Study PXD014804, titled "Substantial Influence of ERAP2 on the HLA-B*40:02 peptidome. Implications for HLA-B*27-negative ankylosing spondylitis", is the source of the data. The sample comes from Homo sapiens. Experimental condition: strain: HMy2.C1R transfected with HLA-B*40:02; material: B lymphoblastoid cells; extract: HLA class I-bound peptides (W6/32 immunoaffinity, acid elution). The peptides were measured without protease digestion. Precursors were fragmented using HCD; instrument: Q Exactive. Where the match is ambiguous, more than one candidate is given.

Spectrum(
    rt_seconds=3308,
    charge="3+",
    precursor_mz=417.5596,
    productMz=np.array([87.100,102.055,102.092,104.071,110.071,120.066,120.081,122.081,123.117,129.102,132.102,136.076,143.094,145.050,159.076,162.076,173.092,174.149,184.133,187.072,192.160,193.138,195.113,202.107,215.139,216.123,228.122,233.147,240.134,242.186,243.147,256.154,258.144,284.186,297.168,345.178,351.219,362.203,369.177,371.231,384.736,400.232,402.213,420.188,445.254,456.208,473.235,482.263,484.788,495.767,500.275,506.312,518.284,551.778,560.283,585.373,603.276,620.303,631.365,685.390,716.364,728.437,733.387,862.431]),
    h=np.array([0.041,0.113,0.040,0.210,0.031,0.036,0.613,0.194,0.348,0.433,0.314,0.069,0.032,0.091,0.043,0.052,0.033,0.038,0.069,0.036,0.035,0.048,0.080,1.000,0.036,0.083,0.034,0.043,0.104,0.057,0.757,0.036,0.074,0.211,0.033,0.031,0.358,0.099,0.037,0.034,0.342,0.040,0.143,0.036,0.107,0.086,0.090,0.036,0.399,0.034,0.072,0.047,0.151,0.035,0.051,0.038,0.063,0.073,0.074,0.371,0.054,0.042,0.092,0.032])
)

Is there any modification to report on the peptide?
The answer is no.

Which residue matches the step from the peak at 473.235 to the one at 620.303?
For a gap of 147.068, the match is phenylalanine (F), with residue mass 147.068.

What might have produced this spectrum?
KESQFLKEEL (prob. 99%)

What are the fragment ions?
102.055: imm. E, 120.081: imm. F, 132.102: y1, 173.092: b3^2, 240.134: b2-H2O, 258.144: b2, 345.178: b3, 371.231: internal-LKE, 456.208: b4-NH3, 473.235: b4, 495.767: b8^2, 500.275: y4-H2O, 518.284: y4, 551.778: b9-NH3^2, 560.283: b9^2, 603.276: b5-NH3, 620.303: b5, 631.365: y5, 716.364: b6-NH3, 733.387: b6

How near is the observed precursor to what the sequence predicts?
The calculated m/z comes out at 417.5591, for an error of +1.2 ppm.